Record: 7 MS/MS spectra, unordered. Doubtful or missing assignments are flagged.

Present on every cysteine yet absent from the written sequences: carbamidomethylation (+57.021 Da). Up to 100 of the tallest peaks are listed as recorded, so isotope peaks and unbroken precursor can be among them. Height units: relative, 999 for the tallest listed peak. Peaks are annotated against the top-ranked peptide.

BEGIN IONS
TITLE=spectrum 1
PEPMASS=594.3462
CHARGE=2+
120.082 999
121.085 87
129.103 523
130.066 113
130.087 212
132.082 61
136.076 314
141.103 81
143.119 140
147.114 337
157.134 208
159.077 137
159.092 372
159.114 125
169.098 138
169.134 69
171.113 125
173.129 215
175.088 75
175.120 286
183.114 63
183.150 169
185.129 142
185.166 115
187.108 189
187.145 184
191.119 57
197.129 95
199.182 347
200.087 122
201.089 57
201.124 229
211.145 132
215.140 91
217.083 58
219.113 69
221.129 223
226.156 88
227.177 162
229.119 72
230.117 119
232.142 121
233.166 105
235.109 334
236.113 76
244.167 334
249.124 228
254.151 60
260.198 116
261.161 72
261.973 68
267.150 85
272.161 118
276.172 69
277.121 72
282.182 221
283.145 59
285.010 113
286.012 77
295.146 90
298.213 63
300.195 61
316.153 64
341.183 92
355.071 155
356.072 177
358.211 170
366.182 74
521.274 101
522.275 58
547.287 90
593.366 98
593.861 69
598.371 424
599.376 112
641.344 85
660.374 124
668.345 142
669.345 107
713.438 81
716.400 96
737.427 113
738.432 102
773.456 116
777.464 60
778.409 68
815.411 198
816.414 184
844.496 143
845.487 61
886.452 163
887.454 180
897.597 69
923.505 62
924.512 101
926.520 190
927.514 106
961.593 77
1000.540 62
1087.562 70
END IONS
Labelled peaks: none
Candidate peptides: no reliable match

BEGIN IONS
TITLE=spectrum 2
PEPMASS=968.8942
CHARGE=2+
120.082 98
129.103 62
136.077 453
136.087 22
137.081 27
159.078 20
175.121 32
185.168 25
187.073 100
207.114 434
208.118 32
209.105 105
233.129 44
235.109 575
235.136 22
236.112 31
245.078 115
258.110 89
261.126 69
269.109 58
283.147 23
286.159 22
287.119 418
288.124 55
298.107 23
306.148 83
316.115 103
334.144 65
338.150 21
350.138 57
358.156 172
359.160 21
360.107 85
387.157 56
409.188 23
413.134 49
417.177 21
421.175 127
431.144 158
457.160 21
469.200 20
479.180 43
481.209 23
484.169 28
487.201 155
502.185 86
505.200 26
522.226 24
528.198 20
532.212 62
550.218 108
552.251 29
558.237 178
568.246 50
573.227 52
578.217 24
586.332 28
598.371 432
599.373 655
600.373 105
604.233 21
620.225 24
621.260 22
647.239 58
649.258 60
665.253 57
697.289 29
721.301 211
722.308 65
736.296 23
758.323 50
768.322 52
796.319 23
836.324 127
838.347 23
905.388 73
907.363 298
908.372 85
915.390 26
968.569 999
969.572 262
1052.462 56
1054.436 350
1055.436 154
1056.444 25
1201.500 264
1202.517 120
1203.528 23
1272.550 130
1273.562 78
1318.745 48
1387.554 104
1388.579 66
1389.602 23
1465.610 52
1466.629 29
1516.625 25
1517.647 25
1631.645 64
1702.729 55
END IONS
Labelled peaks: none
Candidate peptides: unidentified

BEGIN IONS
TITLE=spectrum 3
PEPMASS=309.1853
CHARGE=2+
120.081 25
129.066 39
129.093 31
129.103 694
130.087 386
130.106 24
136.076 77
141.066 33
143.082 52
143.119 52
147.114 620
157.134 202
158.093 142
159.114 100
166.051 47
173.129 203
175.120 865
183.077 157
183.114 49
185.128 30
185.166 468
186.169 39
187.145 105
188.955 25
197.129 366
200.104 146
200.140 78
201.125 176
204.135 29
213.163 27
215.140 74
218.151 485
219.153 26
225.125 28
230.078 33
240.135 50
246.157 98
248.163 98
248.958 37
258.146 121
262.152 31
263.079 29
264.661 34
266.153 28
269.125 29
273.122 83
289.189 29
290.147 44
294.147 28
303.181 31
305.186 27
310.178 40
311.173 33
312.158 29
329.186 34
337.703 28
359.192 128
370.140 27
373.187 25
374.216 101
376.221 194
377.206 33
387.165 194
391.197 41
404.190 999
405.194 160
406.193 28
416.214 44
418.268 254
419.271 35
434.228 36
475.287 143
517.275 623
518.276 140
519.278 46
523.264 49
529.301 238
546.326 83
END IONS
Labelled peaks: y1 +K (147.114), y2 +A (218.151), y3 +A (289.189), y4 +S (376.221), y5 +V (475.287), y6 +A (546.326), b2 +AA (143.082), b4 +VS (329.186), y1-H2O (129.103), y1-NH3 (130.087), y2-H2O (200.140), y2-NH3 (201.125), y4-NH3 (359.192), y6-NH3 (529.301), y6-H2O^2 (264.661), b4-H2O (311.173), int AVS-H2O (240.135), int AVS (258.146), y1-H2O+i (130.106), y2+i (219.153)
Candidate peptides:
- AAVSAAK, fairly confident, 95%

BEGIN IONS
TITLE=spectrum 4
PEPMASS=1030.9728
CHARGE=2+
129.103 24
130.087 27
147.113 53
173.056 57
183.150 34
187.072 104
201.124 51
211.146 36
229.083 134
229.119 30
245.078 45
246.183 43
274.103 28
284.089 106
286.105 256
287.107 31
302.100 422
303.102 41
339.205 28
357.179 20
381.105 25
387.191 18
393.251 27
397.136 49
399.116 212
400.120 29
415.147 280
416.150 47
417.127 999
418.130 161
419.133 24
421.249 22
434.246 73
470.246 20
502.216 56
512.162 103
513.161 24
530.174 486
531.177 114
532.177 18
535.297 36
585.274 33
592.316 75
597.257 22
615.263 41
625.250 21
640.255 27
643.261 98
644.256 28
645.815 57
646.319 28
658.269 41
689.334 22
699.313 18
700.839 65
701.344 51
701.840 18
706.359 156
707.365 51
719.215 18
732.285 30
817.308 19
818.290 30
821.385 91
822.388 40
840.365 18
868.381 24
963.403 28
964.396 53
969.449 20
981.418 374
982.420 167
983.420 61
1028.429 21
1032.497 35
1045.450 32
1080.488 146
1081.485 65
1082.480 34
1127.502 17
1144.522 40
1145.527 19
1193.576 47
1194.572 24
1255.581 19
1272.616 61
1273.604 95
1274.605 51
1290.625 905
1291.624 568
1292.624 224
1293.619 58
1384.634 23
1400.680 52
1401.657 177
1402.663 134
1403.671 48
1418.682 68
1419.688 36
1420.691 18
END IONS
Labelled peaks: y1 +K (147.113), y2 +V (246.183), y4 +GM (434.246), y5 +T (535.297), y6 +G (592.316), y7 +N (706.359), y8 +D (821.385), y9 +C (981.418), y10 +V (1080.488), y11 +L (1193.576), y12 +P (1290.625), y12^2 (645.815), y13 +Q (1418.682), b2 +[+42.0106]-AD (229.083), b3 +G (286.105), b4 +E (415.147), b5 +D (530.174), b6 +I (643.261), b8 +QP (868.381), y1-H2O (129.103), y1-NH3 (130.087), y7-NH3 (689.334), y9-H2O (963.403), y9-NH3 (964.396), y12-H2O (1272.616), y12-NH3 (1273.604), y13-H2O (1400.680), y13-NH3 (1401.657), y13-H2O^2 (700.839), b4-H2O (397.136), b5-H2O (512.162), b6-H2O (625.250), a6 (615.263), int DG (173.056), int PL-CO (183.150), int GE (187.072), int DI-CO (201.124), int PL (211.146), int DI (229.119), int ED (245.078), int DGE-H2O (284.089), int DGE (302.100), int IQP (339.205), int DIQ (357.179), int DGED (417.127), int PLVC (470.246), int PLVCD (585.274), int PLVCDN (699.313), b3+i (287.107), int DGE+i (303.102), b4+i (416.150), int DGED+i (418.130), int DGED+2i (419.133), b5-H2O+i (513.161), b5+i (531.177), b5+2i (532.177), y12^2+i (646.319), y13-H2O^2+i (701.344), y13-H2O^2+2i (701.840), y7+i (707.365), y8+i (822.388), y9+i (982.420), y9+2i (983.420), y10+i (1081.485), y10+2i (1082.480), y11+i (1194.572), y12-NH3+i (1274.605), y12+i (1291.624), y12+2i (1292.624), y12+3i (1293.619), y13-NH3+i (1402.663), y13-NH3+2i (1403.671), y13+i (1419.688), y13+2i (1420.691)
Candidate peptides:
- [+42.0106]-ADGEDIQPLVCDNGTGMVK, confident, 99%

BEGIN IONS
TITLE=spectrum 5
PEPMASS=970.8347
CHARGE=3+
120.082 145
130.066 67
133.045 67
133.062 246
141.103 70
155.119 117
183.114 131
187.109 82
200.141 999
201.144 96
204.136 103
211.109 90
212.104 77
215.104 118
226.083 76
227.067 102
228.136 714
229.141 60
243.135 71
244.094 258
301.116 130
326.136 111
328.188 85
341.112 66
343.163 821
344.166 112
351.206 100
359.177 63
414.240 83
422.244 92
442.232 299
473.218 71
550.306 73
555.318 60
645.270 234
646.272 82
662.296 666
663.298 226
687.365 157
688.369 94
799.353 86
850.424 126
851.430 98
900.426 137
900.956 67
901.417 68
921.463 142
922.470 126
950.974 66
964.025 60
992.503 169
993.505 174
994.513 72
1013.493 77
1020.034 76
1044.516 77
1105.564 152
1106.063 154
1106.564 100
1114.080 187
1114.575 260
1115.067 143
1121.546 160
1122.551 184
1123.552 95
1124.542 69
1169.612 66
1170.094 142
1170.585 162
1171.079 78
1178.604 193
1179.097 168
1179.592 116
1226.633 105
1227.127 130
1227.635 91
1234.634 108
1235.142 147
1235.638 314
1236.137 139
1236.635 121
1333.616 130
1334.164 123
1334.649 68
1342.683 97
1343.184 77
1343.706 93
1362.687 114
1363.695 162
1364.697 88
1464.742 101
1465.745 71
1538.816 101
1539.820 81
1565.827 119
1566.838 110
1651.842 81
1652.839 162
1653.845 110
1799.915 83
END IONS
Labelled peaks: y13 (1565.827), b2 +KA (200.141), b2-NH3 (183.114), b2+i (201.144), y13+i (1566.838)
Candidate peptides:
- KASMVLSEQEIEVILQSNKETYNEK, doubtful, 30%
- FFFLSLCIVDRVGLSFEMGFWILN, doubtful, 15%

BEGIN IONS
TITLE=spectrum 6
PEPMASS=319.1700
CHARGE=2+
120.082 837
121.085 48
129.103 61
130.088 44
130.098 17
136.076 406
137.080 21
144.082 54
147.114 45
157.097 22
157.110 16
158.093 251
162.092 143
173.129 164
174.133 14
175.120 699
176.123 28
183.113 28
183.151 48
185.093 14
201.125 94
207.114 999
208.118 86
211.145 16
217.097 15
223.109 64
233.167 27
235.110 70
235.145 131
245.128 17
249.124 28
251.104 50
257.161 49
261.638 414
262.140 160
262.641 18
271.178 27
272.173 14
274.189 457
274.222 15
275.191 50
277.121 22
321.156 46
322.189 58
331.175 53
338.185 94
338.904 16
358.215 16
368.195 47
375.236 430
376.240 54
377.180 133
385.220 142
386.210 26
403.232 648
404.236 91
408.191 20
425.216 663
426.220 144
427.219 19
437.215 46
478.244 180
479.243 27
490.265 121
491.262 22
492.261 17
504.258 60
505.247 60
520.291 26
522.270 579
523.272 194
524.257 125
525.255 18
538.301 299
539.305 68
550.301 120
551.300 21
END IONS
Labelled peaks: y1 +K (147.114), y5 (403.232), y6 +F (550.301), b2 +SF (235.110), b4 +AA (377.180), y1-H2O (129.103), y1-NH3 (130.088), y5-NH3 (386.210), b2-H2O (217.097), a2 (207.114), imm(F) (120.082), imm(F)+i (121.085), a2+i (208.118), y5+i (404.236), y6+i (551.300)
Candidate peptides:
- SFAAGGK, tentative, 50%

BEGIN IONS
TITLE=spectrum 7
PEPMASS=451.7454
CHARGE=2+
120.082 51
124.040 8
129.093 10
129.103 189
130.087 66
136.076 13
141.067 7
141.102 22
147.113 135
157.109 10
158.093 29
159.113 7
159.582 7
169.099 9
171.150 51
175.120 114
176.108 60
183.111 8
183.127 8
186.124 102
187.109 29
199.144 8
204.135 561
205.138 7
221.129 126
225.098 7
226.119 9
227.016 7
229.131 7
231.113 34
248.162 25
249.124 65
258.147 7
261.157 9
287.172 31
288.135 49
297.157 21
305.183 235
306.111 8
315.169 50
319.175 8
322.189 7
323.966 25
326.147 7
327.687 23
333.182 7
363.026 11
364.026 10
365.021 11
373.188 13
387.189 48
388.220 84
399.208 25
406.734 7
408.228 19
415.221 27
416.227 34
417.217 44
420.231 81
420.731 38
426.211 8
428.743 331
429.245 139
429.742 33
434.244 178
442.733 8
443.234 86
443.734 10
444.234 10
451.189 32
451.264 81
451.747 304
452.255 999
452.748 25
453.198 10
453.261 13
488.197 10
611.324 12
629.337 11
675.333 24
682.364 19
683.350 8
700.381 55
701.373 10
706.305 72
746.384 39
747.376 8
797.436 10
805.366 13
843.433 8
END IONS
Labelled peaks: none
Candidate peptides: not identified

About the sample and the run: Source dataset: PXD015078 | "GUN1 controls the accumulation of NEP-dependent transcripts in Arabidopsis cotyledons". In terms of species, the sample is from Arabidopsis thaliana. Enzymatic digestion was performed using trypsin. The mass spectrometer was Q Exactive.